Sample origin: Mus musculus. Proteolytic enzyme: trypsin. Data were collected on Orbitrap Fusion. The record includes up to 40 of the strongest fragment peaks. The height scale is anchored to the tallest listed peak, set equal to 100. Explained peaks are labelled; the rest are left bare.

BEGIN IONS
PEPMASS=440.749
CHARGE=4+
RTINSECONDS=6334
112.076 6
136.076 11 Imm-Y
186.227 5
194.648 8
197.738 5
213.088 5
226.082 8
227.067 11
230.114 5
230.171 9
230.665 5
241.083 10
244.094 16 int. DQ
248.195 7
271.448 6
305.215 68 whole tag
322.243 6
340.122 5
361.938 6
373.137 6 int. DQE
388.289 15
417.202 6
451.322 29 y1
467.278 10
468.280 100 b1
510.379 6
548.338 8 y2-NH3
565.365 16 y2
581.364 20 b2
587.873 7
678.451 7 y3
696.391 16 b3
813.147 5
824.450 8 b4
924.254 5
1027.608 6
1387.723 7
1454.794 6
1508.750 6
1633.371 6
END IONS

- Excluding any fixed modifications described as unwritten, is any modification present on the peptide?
  Yes, this peptide has a TMTpro tag on the N-terminus and a TMTpro tag on K9.

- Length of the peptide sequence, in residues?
  Its length is 9 residues.

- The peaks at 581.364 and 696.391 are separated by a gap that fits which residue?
  Spacing 115.027 -> aspartate (D), residue mass 115.027.

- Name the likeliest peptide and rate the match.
  [+304.2071]-YIDQEELNK[+304.2071], 99%

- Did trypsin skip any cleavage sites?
  The peptide contains none.

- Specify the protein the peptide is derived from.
  Heat shock protein HSP 90-alpha (Hsp90aa1, P07901), residues 285 to 293; the same sequence is also encoded elsewhere (other genes: 1).

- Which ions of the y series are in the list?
  y1, y2 and y3.

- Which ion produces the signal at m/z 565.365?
  The peak at m/z 565.365 comes from y2, that is, the last 2 residues (NK), charge 1+.